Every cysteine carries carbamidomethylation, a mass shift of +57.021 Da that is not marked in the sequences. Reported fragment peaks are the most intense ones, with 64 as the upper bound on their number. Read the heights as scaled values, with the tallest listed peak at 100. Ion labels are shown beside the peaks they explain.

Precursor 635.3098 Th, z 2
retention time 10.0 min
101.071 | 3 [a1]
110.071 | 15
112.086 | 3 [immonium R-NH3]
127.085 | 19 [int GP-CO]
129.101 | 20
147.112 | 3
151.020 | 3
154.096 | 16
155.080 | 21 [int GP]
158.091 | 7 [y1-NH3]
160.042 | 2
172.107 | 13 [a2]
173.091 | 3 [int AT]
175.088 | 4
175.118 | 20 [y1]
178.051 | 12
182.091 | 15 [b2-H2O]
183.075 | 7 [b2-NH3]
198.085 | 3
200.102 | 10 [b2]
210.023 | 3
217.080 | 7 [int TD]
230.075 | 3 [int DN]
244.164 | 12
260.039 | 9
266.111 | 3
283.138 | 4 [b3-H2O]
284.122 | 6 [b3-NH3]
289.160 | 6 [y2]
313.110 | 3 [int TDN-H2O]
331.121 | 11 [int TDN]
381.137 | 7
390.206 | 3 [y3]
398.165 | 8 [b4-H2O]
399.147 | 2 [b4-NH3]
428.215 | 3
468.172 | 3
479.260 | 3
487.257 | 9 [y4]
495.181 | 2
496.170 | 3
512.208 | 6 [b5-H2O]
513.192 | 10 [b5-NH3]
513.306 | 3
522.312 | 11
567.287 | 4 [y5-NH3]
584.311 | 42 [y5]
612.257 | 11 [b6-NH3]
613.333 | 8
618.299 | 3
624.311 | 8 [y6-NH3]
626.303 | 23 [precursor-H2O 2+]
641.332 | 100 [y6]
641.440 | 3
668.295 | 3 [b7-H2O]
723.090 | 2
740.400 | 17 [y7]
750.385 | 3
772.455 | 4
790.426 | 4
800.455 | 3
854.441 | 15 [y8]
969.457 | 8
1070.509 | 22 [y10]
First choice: QATDNVGPPTNR
Confidence: 0.99
Mass error: -4.6 ppm; Cleavages seen: 9 of 11; From protein: phosphatidyl-myo-inositol dimannoside synthase (SCO2132, Q9X7Z1); Neutral mass: 1268.605 Da; Order not shown by the fragments: Q1-A2, T3-D4

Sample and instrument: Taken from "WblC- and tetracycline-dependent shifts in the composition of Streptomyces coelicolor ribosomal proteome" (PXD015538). This one is from Streptomyces coelicolor A3(2). Sample details: strain: A3(2); material: 70S ribosome fraction; genotype: wild type; treatment: untreated. Proteolytic enzyme: trypsin. Tandem mass spectra were obtained on Q Exactive by means of HCD fragmentation.